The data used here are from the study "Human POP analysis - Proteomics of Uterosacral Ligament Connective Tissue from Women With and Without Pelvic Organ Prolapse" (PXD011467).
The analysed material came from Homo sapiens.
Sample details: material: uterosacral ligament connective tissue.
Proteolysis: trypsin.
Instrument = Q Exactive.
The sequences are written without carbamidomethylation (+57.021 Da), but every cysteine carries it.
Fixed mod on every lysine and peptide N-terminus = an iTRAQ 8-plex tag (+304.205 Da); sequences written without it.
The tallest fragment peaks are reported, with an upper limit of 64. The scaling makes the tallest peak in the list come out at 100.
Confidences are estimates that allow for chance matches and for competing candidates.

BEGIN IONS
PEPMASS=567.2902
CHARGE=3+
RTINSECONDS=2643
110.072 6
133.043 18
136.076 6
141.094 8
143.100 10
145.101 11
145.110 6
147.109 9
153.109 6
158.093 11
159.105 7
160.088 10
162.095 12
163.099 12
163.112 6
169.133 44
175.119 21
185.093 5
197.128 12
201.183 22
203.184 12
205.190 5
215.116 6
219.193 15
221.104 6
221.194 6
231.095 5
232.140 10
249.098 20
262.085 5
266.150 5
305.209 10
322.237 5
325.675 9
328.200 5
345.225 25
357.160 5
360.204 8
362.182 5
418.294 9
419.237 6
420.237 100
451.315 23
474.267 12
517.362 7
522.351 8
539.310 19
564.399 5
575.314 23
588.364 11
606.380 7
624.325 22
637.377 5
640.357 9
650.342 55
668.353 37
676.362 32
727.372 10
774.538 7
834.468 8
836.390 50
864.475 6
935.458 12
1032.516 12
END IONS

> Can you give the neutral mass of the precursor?
(m/z − 1.00728) × 3 = 1698.849 Da.

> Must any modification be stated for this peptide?
No.

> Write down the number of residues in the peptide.
A total of 12 residues.

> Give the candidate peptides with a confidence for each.
DFTPVCTTELGR [99%]

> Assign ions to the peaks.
[(420.237, "b1"), (650.342, "b3-H2O"), (836.390, "y7"), (169.133, "internal PV-CO"), (668.353, "b3"), (676.362, "y6"), (345.225, "y3"), (575.314, "y5"), (175.119, "y1"), (539.310, "a2"), (133.043, "immonium C(cam)"), (1032.516, "y9"), (935.458, "y8"), (197.128, "internal PV"), (474.267, "y4"), (158.093, "y1-NH3"), (232.140, "y2"), (640.357, "a3"), (864.475, "b5"), (215.116, "y2-NH3"), (262.085, "internal CT"), (357.160, "internal PVC"), (328.200, "y3-NH3")]

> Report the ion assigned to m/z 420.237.
m/z 420.237 is due to b1, that is, the first residue (D), charge 1+.

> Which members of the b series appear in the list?
b1, b3 and b5.

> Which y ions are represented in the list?
y1, y2, y3, y4, y5, y6, y7, y8 and y9.